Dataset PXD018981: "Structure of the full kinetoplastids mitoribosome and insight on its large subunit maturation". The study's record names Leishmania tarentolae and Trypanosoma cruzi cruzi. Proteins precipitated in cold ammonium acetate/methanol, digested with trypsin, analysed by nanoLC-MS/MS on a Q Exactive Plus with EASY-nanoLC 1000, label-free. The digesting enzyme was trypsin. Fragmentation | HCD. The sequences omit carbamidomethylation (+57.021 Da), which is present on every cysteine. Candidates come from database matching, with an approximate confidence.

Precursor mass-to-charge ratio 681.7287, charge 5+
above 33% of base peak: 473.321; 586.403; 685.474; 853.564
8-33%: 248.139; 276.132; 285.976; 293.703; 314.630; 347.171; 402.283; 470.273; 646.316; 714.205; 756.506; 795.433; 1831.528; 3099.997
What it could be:
1. QFAQEAMYMERYAEHDFDTTSPAVLAVKR (90%)
Mass error: +3.1 ppm
Explained intensity: 78%
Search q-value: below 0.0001
Fragment ions: a2 at 248.139; b2 at 276.132; y5^2 at 293.703; b3 at 347.171; y3 at 402.283; y4 at 473.321; y5 at 586.403; y6 at 685.474; y7 at 756.506; y8 at 853.564